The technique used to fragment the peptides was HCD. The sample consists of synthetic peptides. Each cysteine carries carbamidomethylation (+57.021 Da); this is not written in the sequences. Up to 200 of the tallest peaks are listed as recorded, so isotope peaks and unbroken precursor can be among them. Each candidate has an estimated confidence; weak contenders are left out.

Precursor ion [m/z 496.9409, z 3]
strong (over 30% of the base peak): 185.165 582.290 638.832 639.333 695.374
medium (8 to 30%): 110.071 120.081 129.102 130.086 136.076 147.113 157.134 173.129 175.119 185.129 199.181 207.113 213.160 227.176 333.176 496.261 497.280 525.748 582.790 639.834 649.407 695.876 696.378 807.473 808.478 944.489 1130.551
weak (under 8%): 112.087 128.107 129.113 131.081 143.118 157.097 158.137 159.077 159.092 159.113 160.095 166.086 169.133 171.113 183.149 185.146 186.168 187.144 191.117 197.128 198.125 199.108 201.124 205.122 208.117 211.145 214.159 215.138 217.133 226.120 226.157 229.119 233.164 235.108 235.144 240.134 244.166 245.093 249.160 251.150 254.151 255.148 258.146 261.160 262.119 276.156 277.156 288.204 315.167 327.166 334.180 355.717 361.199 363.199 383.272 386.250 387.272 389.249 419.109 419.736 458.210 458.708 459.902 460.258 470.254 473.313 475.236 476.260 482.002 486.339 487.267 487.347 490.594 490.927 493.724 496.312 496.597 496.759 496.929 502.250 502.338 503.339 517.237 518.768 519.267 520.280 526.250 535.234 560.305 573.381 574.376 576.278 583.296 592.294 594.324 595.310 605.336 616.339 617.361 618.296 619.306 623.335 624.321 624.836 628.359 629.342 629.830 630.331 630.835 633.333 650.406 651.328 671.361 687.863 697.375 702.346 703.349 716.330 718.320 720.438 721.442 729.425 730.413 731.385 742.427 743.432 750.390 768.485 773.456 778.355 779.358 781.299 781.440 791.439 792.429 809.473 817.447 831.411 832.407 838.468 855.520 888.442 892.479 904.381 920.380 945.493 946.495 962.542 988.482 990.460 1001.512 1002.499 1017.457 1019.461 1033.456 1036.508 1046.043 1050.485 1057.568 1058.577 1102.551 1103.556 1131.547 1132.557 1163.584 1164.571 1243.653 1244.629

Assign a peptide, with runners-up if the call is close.
1. VLIIIRMDSDGEK (confidence 0.99)

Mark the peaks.
112.087 immonium R-NH3; 129.102 y1-H2O; 129.113 immonium R; 130.086 y1-NH3; 147.113 y1; 185.165 a2; 186.168 a2 isotope; 199.181 LI-CO internal; 213.160 b2; 227.176 LI internal; 258.146 y2-H2O; 276.156 y2; 315.167 y3-H2O; 333.176 y3; 334.180 y3 isotope; 517.237 y9-NH3(2+); 525.748 y9(2+); 526.250 y9(2+) isotope; 535.234 y5; 582.290 y10(2+); 582.790 y10(2+) isotope; 583.296 y10(2+) 2nd isotope; 629.830 y11-H2O(2+); 630.331 y11-H2O(2+) isotope; 630.835 y11-H2O(2+) 2nd isotope; 638.832 y11(2+); 639.333 y11(2+) isotope; 639.834 y11(2+) 2nd isotope; 695.374 y12(2+); 695.876 y12(2+) isotope; 696.378 y12(2+) 2nd isotope; 781.299 y7; 920.380 y8-NH3; 1033.456 y9-NH3; 1050.485 y9